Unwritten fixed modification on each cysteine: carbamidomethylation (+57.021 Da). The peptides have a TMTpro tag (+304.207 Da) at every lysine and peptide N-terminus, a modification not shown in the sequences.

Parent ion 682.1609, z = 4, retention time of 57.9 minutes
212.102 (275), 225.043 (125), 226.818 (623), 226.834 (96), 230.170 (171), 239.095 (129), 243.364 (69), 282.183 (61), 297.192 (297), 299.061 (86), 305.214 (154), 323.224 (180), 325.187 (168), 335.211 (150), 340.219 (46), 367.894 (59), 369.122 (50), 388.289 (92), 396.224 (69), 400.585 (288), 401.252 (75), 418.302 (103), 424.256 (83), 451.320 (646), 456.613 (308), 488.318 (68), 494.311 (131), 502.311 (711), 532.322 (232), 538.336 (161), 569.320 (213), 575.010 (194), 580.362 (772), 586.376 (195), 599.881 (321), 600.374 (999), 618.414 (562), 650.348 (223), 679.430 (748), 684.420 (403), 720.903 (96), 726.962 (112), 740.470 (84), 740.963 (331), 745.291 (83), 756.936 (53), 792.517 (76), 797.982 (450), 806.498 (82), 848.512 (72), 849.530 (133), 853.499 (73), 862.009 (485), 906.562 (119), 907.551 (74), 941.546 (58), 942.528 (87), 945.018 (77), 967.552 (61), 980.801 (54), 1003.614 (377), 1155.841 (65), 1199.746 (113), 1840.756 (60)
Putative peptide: HQ[+0.9840]KPVPALNQPGGIVEK - 45%; none of these - 55%
Precursor neutral mass: 2724.614 Da
Ion assignments: 212.10: int. PGG, 282.18: int. PAL, 305.21: whole tag, 325.19: int. PGGI, 335.21: b3+++, 340.22: y3++, 396.22: int. PALN, 400.59: b5+++, 424.26: int. PGGIV, 451.32: y1, 456.61: b7+++, 494.31: b8+++, 502.31: b3++, 532.32: b9+++, 575.01: b10+++, 580.36: y2, 600.37: b5++, 679.43: y3, 684.42: b7++, 740.96: b8++, 792.52: y4, 797.98: b9++, 849.53: y5, 853.50: b10-NH3++, 862.01: b10++, 906.56: y6, 967.55: b13++, 1003.61: b3, 1199.75: b5

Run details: Digestion protease: trypsin. The instrument used was Orbitrap Fusion Lumos.